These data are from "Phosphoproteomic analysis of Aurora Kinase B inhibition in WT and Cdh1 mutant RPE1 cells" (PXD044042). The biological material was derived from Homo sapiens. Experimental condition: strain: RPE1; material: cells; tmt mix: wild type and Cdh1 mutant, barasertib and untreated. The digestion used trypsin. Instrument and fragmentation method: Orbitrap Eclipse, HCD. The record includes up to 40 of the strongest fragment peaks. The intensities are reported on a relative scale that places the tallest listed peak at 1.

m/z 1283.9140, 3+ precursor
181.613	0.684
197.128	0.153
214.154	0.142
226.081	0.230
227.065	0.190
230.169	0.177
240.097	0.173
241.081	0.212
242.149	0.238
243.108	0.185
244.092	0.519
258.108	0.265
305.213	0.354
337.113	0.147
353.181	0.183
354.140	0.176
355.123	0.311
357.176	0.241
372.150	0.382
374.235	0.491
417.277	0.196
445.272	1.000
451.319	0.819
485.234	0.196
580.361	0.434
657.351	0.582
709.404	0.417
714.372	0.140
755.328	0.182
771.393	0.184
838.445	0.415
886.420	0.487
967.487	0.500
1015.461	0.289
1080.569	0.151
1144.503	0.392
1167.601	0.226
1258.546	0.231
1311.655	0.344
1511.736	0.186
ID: [TMTpro]-S[Phospho]APDGGDEENQEQLQDQIAEGSSIEEEEK[TMTpro] [0.99]
Theoretical neutral mass: 3848.7246 Da
Precursor mass error: -1.2 ppm
Bonds covered: 10 of 28
From protein: WD repeat and FYVE domain-containing protein 3 (WDFY3, Q8IZQ1)
Position in protein: 2492-2520
Residues the ladder does not order: S1-D4, G5-I18, A19-E20, G21-S22
Interpreted peaks:
181.613	0.684 <?>
197.128	0.153 <?>
214.154	0.142 <internal QL-CO>
226.081	0.230 <internal EN-H2O>
227.065	0.190 <?>
230.169	0.177 <?>
240.097	0.173 <internal QE-H2O>
241.081	0.212 <?>
242.149	0.238 <internal QL>
243.108	0.185 <internal NQ>
244.092	0.519 <internal EN>
258.108	0.265 <internal QE>
305.213	0.354 <intact tag>
337.113	0.147 <?>
353.181	0.183 <?>
354.140	0.176 <internal ENQ-H2O>
355.123	0.311 <?>
357.176	0.241 <internal LQD>
372.150	0.382 <internal ENQ>
374.235	0.491 <?>
417.277	0.196 <?>
445.272	1.000 <b2-H3PO4>
451.319	0.819 <y1>
485.234	0.196 <internal QLQD>
580.361	0.434 <y2>
657.351	0.582 <b4-H3PO4>
709.404	0.417 <y3>
714.372	0.140 <b5-H3PO4>
755.328	0.182 <b4>
771.393	0.184 <b6-H3PO4>
838.445	0.415 <y4>
886.420	0.487 <b7-H3PO4>
967.487	0.500 <y5>
1015.461	0.289 <b8-H3PO4>
1080.569	0.151 <y6>
1144.503	0.392 <b9-H3PO4>
1167.601	0.226 <y7>
1258.546	0.231 <b10-H3PO4>
1311.655	0.344 <y9>
1511.736	0.186 <y11>